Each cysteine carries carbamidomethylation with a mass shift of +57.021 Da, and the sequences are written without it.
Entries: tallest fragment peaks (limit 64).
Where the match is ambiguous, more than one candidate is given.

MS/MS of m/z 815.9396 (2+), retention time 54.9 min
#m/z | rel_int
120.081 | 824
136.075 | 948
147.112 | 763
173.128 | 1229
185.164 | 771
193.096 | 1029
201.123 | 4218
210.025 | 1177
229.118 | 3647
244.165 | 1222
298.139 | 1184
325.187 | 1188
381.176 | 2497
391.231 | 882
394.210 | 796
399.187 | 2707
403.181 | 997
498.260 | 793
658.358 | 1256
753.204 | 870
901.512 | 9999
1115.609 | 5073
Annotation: y1 +K (147.112), y2 +P (244.165), y3 +F (391.231), y9 (901.512), y11 +DV (1115.609), b2 +DL (229.118), b3-H2O (298.139), b4-H2O (399.187), b5-H2O (498.260), a2 (201.123), internal VPAG (325.187), internal STVD (403.181), F immonium (120.081)
Candidate: DLSTVDVPAGVSVFPK (fairly high)
PTMs: none
Chemical formula: C74H119N17O24
Precursor mass error: +2.0 ppm
Matched intensity: 76%
Cleavages seen: 6 of 15
Neutral mass: 1629.865 Da

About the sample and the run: Sampled organism(s): Amycolatopsis mediterranei S699. Conditions of this sample: material: cells. The digest was prepared with trypsin. Acquisition instrument: Q Exactive.